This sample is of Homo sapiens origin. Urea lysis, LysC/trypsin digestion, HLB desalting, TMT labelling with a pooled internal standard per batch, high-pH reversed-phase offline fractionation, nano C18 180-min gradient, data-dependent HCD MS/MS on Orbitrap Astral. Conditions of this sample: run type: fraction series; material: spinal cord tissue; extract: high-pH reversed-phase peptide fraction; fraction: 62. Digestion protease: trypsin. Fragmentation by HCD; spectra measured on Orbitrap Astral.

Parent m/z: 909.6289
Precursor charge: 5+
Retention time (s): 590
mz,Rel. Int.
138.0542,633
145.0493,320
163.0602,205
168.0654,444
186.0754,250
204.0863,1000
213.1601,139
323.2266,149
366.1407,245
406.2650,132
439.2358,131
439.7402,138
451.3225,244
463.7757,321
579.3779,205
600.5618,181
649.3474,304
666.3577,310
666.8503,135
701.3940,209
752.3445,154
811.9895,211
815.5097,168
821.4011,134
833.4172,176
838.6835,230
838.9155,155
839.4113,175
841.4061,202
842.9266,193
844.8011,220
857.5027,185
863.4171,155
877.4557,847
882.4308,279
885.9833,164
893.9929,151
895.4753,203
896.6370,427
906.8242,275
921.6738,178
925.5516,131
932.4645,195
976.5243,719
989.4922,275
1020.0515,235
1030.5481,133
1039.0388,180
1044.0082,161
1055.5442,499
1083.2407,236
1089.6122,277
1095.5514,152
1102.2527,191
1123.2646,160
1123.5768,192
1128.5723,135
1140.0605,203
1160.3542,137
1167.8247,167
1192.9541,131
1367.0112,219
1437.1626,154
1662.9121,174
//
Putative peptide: unassigned
Neutral mass: 4543.108 Da